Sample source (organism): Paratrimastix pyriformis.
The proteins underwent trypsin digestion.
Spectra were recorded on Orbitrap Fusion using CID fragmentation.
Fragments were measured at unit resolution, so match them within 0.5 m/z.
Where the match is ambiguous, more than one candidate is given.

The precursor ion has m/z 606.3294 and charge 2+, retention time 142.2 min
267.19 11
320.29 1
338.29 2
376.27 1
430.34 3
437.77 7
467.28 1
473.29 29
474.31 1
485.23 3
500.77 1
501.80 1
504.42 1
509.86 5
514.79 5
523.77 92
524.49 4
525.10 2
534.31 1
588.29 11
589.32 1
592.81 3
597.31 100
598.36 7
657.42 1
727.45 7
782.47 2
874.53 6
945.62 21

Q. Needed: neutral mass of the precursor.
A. Using (m/z − 1.00728) × 2, the mass is 1210.644 Da.

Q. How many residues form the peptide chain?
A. It contains 9 residues.

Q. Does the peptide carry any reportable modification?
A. The answer is yes: a TMT 6/10/11-plex tag on the N-terminus.

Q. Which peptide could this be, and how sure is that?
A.
* [+229.1629]-SLPAEFATF, 99%

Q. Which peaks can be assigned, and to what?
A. 597.31: precursor-H2O²⁺, 945.62: b7, 267.19: y2, 727.45: b5, 874.53: b6, 430.34: b2, 485.23: y4, 338.29: y3, 782.47: y7, 467.28: y4-H2O